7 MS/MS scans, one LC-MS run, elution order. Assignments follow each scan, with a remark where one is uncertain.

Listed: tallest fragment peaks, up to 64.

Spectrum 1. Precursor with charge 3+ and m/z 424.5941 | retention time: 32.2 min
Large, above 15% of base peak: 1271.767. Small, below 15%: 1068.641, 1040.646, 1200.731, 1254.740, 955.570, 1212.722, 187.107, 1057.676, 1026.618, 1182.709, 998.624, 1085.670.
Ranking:
#1 RVRSFLRGLPA - low, 60%
#2 something unlisted - low, 40%
Measured neutral mass: 1270.760 Da
Matched peaks: prec at 1271.767, b9-NH3 at 1068.641, b8-NH3 at 955.570, y2 at 187.107, a9 at 1057.676, b10 at 1182.709, b9 at 1085.670

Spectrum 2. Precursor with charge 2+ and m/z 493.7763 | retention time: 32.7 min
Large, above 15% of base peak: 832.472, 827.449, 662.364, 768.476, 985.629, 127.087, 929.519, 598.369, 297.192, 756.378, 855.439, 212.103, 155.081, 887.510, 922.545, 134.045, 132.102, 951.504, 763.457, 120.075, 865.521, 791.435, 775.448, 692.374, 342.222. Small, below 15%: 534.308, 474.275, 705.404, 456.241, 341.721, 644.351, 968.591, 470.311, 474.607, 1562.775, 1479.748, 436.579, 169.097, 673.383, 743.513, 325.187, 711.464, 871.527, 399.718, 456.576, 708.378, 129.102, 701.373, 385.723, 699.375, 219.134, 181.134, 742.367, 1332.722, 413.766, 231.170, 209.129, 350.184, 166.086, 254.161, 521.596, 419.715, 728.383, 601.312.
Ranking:
#1 GPGLQRM(ox)VL - high, 99%
PTMs: oxidation on M7; Chemical formula: C42H75N13O12S; Share of listed intensity explained: 48%; Backbone bonds with an ion: 7 of 8; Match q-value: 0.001; From protein: Dynamin-like GTPase OPA1, mitochondrial (OPA1, O60313); Measured neutral mass: 985.538 Da; Residues the ladder does not order: R6-M7
Matched peaks: y7 at 832.472, y5 at 662.364, y7-CH4SO at 768.476, a2 at 127.087, y8 at 929.519, y5-CH4SO at 598.369, a4 at 297.192, b7 at 756.378, b3 at 212.103, b2 at 155.081, y1 at 132.102, y8-CH4SO at 865.521, y6 at 775.448, y4 at 534.308, y4-CH4SO at 470.311, b4 at 325.187, y2 at 231.170, b8-NH3^2 at 419.715, a7 at 728.383

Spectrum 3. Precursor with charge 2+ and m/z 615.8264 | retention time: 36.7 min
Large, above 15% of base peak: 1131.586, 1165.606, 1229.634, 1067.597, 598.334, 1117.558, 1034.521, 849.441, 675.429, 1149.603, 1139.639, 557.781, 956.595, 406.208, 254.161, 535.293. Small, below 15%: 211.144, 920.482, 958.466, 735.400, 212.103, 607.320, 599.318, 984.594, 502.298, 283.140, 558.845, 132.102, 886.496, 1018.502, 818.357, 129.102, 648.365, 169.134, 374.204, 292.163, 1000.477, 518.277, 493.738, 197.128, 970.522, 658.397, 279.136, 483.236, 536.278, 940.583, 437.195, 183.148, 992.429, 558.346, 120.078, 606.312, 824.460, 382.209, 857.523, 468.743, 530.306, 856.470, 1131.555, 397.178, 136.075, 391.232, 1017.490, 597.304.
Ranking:
#1 VPNANSIKQM(ox)L - high, 99%
PTMs: oxidation on M10; Chemical formula: C52H91N15O17S; Share of listed intensity explained: 31%; Backbone bonds with an ion: 10 of 10; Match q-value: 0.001; From protein: Smoothelin (SMTN, P53814); Measured neutral mass: 1229.638 Da; Residues the ladder does not order: none
Matched peaks: y10 at 1131.586, y9 at 1034.521, y7 at 849.441, y10-NH3^2 at 557.781, y4 at 535.293, y8 at 920.482, y6 at 735.400, prec-NH3^2 at 607.320, int PNA at 283.140, y1 at 132.102, y5 at 648.365, a2 at 169.134, b2 at 197.128, y9-CH4SO at 970.522, y2 at 279.136, b8 at 824.460, b4 at 382.209, y9-NH3 at 1017.490

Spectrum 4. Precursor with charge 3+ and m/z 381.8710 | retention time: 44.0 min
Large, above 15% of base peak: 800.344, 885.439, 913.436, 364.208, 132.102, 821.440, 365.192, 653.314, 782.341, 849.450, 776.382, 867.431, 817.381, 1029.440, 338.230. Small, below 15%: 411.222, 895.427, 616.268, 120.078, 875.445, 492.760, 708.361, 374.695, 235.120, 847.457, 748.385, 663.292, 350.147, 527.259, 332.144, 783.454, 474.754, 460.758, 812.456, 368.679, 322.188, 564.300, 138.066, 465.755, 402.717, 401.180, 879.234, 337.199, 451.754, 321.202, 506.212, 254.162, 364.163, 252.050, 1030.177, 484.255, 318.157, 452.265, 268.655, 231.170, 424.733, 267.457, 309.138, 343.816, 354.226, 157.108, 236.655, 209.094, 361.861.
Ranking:
#1 HPDFRM(ox)IVL - high, 99%
PTMs: oxidation on M6; Chemical formula: C52H82N14O13S; Share of listed intensity explained: 47%; Backbone bonds with an ion: 6 of 8; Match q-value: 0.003; From protein: von Willebrand factor A domain-containing protein 8 (VWA8, A3KMH1); Measured neutral mass: 1142.591 Da; Residues the ladder does not order: H1-P2, F4-R5
Matched peaks: b6 at 800.344, a7 at 885.439, b7 at 913.436, y1 at 132.102, b5 at 653.314, b6-H2O at 782.341, b7-H2O at 895.427, F immonium at 120.078, b2 at 235.120, int PDFRM(ox) at 663.292, b3 at 350.147, b5-H2O^2 at 318.157, y2 at 231.170

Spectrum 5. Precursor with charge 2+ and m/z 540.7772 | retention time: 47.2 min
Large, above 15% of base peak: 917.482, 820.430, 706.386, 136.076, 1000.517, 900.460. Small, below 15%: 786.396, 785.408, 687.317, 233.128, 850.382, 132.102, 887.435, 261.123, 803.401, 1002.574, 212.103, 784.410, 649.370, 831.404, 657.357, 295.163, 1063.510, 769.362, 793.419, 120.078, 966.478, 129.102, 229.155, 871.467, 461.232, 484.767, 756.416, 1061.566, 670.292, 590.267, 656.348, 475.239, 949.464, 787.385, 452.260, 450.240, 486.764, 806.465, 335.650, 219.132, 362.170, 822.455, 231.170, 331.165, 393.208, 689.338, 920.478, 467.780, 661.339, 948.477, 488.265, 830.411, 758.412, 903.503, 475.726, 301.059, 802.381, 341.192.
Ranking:
#1 YPNGFRDVL - high, 99%
PTMs: none; Chemical formula: C50H73N13O14; Share of listed intensity explained: 67%; Backbone bonds with an ion: 6 of 8; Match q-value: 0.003; From protein: Mitochondrial carnitine/acylcarnitine carrier protein (SLC25A20, O43772); Measured neutral mass: 1079.540 Da; Residues the ladder does not order: F5-D7
Matched peaks: y8 at 917.482, y7 at 820.430, y6 at 706.386, Y immonium at 136.076, y8-NH3 at 900.460, int PNGFRD at 687.317, a2 at 233.128, b7 at 850.382, y1 at 132.102, b2 at 261.123, y7-NH3 at 803.401, int PN at 212.103, y5 at 649.370, F immonium at 120.078, int NGFR at 475.239, y8-H2O^2 at 450.240, y2 at 231.170

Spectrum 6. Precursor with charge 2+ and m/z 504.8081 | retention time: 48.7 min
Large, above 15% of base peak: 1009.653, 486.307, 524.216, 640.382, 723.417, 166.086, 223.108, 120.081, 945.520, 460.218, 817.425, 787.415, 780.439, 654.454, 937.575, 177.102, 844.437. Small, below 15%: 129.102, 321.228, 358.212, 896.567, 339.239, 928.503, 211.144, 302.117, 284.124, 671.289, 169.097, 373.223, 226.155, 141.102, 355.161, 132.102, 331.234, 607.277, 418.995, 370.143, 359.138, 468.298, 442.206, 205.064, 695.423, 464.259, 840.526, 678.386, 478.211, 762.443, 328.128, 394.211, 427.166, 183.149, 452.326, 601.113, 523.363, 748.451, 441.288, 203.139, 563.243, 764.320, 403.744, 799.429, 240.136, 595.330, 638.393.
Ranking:
#1 APADPLIKAI - fairly high, 90%
PTMs: none; Chemical formula: C47H81N11O13; Share of listed intensity explained: 10%; Backbone bonds with an ion: 7 of 9; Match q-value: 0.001; From protein: Ankyrin repeat and SOCS box protein 2 (ASB2, Q96Q27); Measured neutral mass: 1007.602 Da; Residues the ladder does not order: P5-I7
Matched peaks: y6 at 654.454, y9 at 937.575, b2 at 169.097, a2 at 141.102, b4 at 355.161, y1 at 132.102, y3 at 331.234, y8 at 840.526, b7 at 678.386, y2 at 203.139, b8^2 at 403.744, b3 at 240.136

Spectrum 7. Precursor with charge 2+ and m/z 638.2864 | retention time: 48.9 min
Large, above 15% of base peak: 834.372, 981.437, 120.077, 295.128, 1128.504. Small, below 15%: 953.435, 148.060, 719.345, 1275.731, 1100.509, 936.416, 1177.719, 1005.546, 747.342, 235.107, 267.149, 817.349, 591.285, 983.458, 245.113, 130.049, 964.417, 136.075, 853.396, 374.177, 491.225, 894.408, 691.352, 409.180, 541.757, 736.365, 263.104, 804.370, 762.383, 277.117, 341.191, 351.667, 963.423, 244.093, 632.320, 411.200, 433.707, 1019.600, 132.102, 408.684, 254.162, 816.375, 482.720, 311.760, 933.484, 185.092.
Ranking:
#1 SPRSYQDFFE - high, 99%
PTMs: none; Chemical formula: C58H78N14O19; Share of listed intensity explained: 71%; Backbone bonds with an ion: 7 of 9; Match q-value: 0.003; From protein: Cyclic AMP-dependent transcription factor ATF-6 alpha (ATF6, P18850); Measured neutral mass: 1274.558 Da; Residues the ladder does not order: S1-P2, S4-Y5
Matched peaks: b7 at 834.372, b8 at 981.437, y2 at 295.128, b9 at 1128.504, y1 at 148.060, b6 at 719.345, a9 at 1100.509, int PRSYQD at 747.342, int DF-CO at 235.107, b7-NH3 at 817.349, b5 at 591.285, y1-H2O at 130.049, b8-NH3 at 964.417, Y immonium at 136.075, b8^2 at 491.225, a6 at 691.352, b7-NH3^2 at 409.180, int DF at 263.104, y2-H2O at 277.117, b3 at 341.191, b6-NH3^2 at 351.667, b8-H2O at 963.423, int QD at 244.093, b4-NH3 at 411.200, b7-H2O^2 at 408.684, int PR at 254.162, b2 at 185.092

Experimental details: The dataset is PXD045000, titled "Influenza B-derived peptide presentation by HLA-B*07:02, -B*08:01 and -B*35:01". The sample was obtained from Homo sapiens. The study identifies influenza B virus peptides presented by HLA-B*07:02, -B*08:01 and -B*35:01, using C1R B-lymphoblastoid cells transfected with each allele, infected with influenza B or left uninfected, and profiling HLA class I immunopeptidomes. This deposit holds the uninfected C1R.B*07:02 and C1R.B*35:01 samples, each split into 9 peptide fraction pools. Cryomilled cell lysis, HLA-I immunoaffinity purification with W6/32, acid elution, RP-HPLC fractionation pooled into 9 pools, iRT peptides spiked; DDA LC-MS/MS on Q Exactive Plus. The experiment did not involve protease digestion of the sample.